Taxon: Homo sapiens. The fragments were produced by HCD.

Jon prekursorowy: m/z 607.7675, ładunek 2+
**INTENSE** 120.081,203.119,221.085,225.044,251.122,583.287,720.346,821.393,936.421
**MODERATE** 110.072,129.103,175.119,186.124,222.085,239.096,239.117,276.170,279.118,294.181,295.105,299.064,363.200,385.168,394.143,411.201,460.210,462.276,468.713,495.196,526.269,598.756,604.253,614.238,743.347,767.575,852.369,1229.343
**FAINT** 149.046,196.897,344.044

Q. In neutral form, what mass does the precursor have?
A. Computed: 1213.520 Da. Method: (m/z − 1.00728) × 2.

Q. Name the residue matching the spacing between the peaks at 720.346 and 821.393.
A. The spacing comes out at 101.047. That corresponds to threonine (T), residue mass 101.048.

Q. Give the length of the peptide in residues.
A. 10 residues.

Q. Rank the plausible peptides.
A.
- FMDTHGYSTR, 99%

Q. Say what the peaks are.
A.
mz,ion
110.072,imm H
120.081,imm F
175.119,y1
239.117,int(TH)
251.122,a2
276.170,y2
279.118,b2
363.200,y3
394.143,b3
411.201,y7^2+
468.713,y8^2+
495.196,b4
526.269,y4
583.287,y5
598.756,p-H2O^2+
614.238,b5-H2O
720.346,y6
821.393,y7
936.421,y8

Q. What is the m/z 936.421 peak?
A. That's y8 at m/z 936.421, in other words the last 8 residues (DTHGYSTR), charge 1+.